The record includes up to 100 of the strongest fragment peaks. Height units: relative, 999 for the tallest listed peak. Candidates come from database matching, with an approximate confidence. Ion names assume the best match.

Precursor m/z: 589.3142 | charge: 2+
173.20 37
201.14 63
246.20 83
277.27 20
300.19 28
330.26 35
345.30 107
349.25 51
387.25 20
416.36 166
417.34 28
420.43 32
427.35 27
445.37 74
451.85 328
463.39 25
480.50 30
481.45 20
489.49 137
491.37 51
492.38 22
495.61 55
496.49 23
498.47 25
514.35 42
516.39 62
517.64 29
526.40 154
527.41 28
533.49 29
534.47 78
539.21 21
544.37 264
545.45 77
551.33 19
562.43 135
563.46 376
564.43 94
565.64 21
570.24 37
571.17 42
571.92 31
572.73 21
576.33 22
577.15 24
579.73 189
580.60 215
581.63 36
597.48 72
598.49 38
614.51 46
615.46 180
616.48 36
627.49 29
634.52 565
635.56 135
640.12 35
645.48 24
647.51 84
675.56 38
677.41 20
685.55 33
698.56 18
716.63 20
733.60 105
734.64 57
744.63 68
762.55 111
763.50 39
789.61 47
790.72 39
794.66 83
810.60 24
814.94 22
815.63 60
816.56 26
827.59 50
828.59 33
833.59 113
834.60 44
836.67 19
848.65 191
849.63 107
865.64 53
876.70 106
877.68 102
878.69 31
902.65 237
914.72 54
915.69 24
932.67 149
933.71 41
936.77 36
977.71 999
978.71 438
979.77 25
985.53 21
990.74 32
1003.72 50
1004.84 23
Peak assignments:
ion	m/z
y(9)	977.71
y(6)	634.52
y(9) isotope	978.71
y(5)	563.46
b(5)	544.37
parent-H2O++	580.60
y(8)	848.65
b(6)	615.46
y(4)	416.36
b(5)-H2O	526.40
b(9)	932.67
y(9)++	489.49
y(6) isotope	635.56
b(8)	833.59
b(7)	762.55
y(8) isotope	849.63
y(3)	345.30
y(7)	733.60
y(5) isotope	564.43
y(2)	246.20
b(4)	445.37
b(6)-H2O	597.48
b(8)-H2O	815.63
y(7) isotope	734.64
b(10)	1003.72
b(8) isotope	834.60
b(9) isotope	933.71
b(7) isotope	763.50
b(6)-H2O isotope	598.49
a(2)	173.20
b(3)	330.26
b(5)-H2O isotope	527.41
b(4)-H2O	427.35
b(8)-H2O isotope	816.56
b(10) isotope	1004.84
ID: TVEDVAFAVAR [99%]
Elemental formula: C52H84N14O17
Precursor error: -0.0 ppm
Matched intensity: 62%
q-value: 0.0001

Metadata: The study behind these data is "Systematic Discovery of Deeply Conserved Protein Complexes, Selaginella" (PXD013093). Organism of origin: Selaginella moellendorffii. Sample details: run type: fraction series; material: green tissue; extract: native protein extract, size exclusion chromatography; fraction: SEC fraction 26. The peptides result from digestion with trypsin. Measurements were performed with Orbitrap Fusion Lumos as the instrument. Fragment masses are of low resolution, good to about 0.5 m/z.